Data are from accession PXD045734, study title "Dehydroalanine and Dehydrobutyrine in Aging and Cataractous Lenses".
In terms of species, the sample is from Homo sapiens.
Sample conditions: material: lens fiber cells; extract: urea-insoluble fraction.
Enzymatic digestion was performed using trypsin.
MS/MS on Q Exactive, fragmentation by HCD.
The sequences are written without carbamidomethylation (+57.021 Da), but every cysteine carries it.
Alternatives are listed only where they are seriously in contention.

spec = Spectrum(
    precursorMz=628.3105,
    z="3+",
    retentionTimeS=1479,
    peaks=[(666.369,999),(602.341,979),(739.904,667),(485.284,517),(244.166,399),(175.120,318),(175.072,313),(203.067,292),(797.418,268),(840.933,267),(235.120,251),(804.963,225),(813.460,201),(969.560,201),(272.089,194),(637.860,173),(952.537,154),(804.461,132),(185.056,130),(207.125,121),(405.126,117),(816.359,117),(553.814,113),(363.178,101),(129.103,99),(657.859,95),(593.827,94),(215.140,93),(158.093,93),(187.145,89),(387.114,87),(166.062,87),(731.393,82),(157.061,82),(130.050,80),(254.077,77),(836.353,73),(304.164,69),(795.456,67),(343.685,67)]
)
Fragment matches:
y12++ 666.37
y10++ 602.34
y13++ 739.90
y8++ 485.28
y1 175.12
a2 175.07
b2 203.07
y14++ 797.42
y15++ 840.93
internal PH 235.12
y8 969.56
b3-H2O 272.09
y11++ 637.86
y8-NH3 952.54
b2-H2O 185.06
internal PH-CO 207.13
b4 405.13
y9++ 553.81
internal HPQ 363.18
y12-NH3++ 657.86
y10-NH3++ 593.83
y1-NH3 158.09
b4-H2O 387.11
y13-NH3++ 731.39
Top candidate: DSSDFGAPHPQVQSVRR, almost certain, 99%
Molecular formula: C79H123N27O27
Calculated mass: 1881.9082 Da
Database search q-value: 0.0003
Source protein: Beta-crystallin B2 (CRYBB2, P43320)
Taxon: Homo sapiens
Observed mass: 1881.910 Da
Order not shown by the fragments: D1-S2, P10-R16